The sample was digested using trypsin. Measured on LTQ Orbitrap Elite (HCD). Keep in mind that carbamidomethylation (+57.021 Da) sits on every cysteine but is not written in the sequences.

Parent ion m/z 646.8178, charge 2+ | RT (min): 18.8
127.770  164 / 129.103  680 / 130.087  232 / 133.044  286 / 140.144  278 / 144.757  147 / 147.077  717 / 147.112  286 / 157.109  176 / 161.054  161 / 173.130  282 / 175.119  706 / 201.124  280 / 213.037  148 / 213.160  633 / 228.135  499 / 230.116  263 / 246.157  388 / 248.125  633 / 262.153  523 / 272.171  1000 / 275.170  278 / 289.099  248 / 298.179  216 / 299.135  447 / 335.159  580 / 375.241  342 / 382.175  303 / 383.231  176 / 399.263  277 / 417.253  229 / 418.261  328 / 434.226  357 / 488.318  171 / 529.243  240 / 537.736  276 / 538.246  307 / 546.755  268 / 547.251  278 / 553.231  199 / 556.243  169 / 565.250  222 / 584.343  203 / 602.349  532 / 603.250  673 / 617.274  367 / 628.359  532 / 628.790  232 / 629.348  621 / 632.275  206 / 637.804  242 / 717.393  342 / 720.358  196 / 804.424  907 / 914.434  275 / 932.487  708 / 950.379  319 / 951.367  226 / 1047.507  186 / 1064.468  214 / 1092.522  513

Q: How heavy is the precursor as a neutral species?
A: It is 1291.621 Da, since (m/z − 1.00728) × 2 gives that value.

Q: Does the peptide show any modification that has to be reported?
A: No modification to report.

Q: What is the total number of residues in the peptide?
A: Residues: 11.

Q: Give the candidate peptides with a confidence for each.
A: VTCQSNDLISR, 99%

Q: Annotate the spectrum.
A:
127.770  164 ? / 129.103  680 ? / 130.087  232 ? / 133.044  286 C(cam) immonium / 140.144  278 ? / 144.757  147 ? / 147.077  717 ? / 147.112  286 ? / 157.109  176 y1-H2O / 161.054  161 ? / 173.130  282 a2 / 175.119  706 y1 / 201.124  280 b2 / 213.037  148 ? / 213.160  633 ? / 228.135  499 ? / 230.116  263 ? / 246.157  388 ? / 248.125  633 ? / 262.153  523 y2 / 272.171  1000 ? / 275.170  278 ? / 289.099  248 ? / 298.179  216 ? / 299.135  447 ? / 335.159  580 ? / 375.241  342 y3 / 382.175  303 ? / 383.231  176 ? / 399.263  277 ? / 417.253  229 ? / 418.261  328 ? / 434.226  357 ? / 488.318  171 y4 / 529.243  240 ? / 537.736  276 ? / 538.246  307 y9-NH3^2 / 546.755  268 y9^2 / 547.251  278 ? / 553.231  199 ? / 556.243  169 ? / 565.250  222 ? / 584.343  203 ? / 602.349  532 ? / 603.250  673 ? / 617.274  367 ? / 628.359  532 ? / 628.790  232 ? / 629.348  621 ? / 632.275  206 ? / 637.804  242 parent-H2O^2 / 717.393  342 y6 / 720.358  196 ? / 804.424  907 y7 / 914.434  275 ? / 932.487  708 y8 / 950.379  319 ? / 951.367  226 ? / 1047.507  186 ? / 1064.468  214 ? / 1092.522  513 y9

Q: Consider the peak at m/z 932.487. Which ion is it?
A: The peak at m/z 932.487 is y8: the last 8 residues (QSNDLISR), charge 1+.

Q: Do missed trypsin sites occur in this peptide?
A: No missed cleavages.

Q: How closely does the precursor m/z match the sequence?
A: Theoretical m/z = 646.8168, thus error = +1.5 ppm.

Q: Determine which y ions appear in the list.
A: y1, y2, y3, y4, y6, y7, y8 and y9.